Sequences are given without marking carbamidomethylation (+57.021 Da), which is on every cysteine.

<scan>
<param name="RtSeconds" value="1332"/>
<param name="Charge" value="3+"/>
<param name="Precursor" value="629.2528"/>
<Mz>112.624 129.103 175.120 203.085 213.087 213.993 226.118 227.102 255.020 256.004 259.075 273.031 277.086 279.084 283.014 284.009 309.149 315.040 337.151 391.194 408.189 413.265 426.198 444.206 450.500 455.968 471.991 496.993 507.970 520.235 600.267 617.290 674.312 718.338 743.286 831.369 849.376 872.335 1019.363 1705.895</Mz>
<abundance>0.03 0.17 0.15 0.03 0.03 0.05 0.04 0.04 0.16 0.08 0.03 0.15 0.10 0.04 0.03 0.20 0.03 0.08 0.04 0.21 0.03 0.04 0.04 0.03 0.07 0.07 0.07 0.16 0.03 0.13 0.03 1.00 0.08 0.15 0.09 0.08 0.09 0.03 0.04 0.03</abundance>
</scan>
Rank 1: EDKASDDEM[Oxidation]MTPESER, probability 90%
Molecular formula: C72H116N20O35S2
Precursor error: +0.7 ppm
Intensity explained: 58%
Cleavages seen: 7 of 15
Protein match: Zinc finger and BTB domain-containing protein 18 (ZBTB18, Q99592)
Order taken from the database: E1-A4, S5-M9, S14-E15
Annotation: {"617.290": "y5", "391.194": "y3", "175.120": "y1", "718.338": "y6", "520.235": "y4", "277.086": "internal EM[Oxidation]", "849.376": "y7", "743.286": "b7-H2O", "831.369": "y7-H2O", "1019.363": "b9-H2O", "279.084": "internal M[Oxidation]M", "227.102": "internal PE", "426.198": "b4-H2O", "872.335": "b8-H2O", "309.149": "y5²⁺", "600.267": "y5-NH3", "259.075": "internal EM[Oxidation]-H2O", "444.206": "b4"}

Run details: The biological material was derived from Homo sapiens. The proteins were cleaved with trypsin. Method used for fragmentation: HCD.